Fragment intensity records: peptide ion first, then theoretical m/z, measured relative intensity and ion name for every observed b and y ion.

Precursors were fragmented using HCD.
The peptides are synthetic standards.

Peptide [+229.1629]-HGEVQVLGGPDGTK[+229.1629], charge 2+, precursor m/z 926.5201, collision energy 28
367.23	0.390 "b1"
376.28	0.170 "y1"
424.25	0.080 "b2"
477.32	0.030 "y2"
525.30	0.030 "b8²⁺"
534.34	1.000 "y3"
553.29	0.290 "b3"
652.36	0.210 "b4"
746.42	0.150 "y5"
780.42	0.260 "b5"
803.45	0.200 "y6"
860.47	0.520 "y7"
879.49	0.410 "b6"
973.55	0.370 "y8"
992.57	0.390 "b7"
1049.59	0.140 "b8"
1072.62	0.130 "y9"
1106.62	0.090 "b9"
1200.68	0.130 "y10"
1299.75	0.110 "y11"
1318.70	0.420 "b11"
1428.79	0.040 "y12"
1476.76	0.030 "b13"
1485.81	0.170 "y13"

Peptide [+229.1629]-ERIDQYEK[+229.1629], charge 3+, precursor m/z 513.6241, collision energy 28
258.16	0.050 "b2²⁺"
359.21	0.020 "b1"
372.22	1.000 "b4²⁺"
376.28	0.160 "y1"
436.25	0.040 "b5²⁺"
505.32	0.160 "y2"
517.78	0.030 "b6²⁺"
582.30	0.030 "b7²⁺"
590.83	0.030 "y7²⁺"
668.38	0.120 "y3"
743.42	0.050 "b4"
796.44	0.300 "y4"

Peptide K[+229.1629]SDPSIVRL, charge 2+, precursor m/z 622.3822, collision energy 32
288.20	0.120 "y2"
329.19	0.070 "b4²⁺"
372.71	0.160 "b5²⁺"
387.27	0.090 "y3"
556.83	1.000 "b8²⁺"
657.38	0.180 "b4"
744.41	0.670 "b5"
857.49	0.520 "b6"
956.56	0.250 "b7"